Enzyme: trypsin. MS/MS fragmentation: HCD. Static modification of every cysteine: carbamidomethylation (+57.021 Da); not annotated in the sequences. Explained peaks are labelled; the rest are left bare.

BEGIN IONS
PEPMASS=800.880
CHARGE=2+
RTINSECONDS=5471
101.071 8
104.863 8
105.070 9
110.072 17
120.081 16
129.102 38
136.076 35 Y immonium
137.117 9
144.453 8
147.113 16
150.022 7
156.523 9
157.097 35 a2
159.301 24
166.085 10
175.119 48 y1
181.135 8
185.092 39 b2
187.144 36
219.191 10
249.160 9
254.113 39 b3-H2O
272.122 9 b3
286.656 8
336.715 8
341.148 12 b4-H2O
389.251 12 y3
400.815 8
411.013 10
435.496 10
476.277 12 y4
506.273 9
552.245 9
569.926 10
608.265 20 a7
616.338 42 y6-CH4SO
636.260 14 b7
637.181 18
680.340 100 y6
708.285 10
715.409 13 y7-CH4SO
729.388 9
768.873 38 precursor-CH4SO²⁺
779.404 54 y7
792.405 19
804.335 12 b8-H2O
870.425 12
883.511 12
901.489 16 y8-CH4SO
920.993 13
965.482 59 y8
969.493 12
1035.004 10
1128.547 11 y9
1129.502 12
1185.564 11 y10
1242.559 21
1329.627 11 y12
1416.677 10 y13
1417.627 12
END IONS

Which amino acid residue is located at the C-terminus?
Arginine, written R.

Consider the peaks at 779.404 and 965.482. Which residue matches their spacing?
Difference 186.078, in line with tryptophan (W) (residue mass 186.079).

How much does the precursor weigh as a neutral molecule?
Neutral mass = 2 × (m/z − 1.00728) = 1599.745 Da.

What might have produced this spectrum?
1) PSSSGGYWVGM[Oxidation]STIR, confident, 99%